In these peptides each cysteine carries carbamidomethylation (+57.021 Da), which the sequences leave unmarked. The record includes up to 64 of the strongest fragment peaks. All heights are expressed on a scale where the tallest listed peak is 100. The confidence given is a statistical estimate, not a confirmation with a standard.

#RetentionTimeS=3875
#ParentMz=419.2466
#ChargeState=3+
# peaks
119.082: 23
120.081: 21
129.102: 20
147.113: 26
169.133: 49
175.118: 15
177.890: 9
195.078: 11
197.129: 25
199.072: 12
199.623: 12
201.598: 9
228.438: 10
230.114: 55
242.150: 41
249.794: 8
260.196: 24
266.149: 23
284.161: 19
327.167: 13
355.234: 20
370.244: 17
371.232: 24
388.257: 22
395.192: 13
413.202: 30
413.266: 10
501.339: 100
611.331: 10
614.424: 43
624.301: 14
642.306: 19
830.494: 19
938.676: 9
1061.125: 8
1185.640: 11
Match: TQPVSEILQLK 0.99
Modifications: none | Precursor mass error: -0.3 ppm | Share of listed intensity explained: 76% | Bonds covered: 8 of 10 | Neutral mass: 1254.718 Da
Ion assignments: 129.102 = y(1)-H2O, 147.113 = y(1), 169.133 = internal PV-CO, 197.129 = internal PV, 230.114 = b(2), 242.150 = internal LQ, 260.196 = y(2), 266.149 = internal PVS-H2O, 284.161 = internal PVS, 327.167 = b(3), 355.234 = internal ILQ, 370.244 = y(3)-H2O, 371.232 = y(3)-NH3, 388.257 = y(3), 413.202 = internal PVSE, 501.339 = y(4), 614.424 = y(5), 624.301 = b(6)-H2O, 642.306 = b(6), 830.494 = y(7)

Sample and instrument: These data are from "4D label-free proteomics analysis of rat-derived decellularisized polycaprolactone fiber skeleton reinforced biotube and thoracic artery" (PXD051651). Source organism: Rattus norvegicus. Recorded for this sample: material: decellularized polycaprolactone fiber reinforced biotube. Protease for the digest: trypsin. Spectra were recorded on Orbitrap Fusion using HCD fragmentation.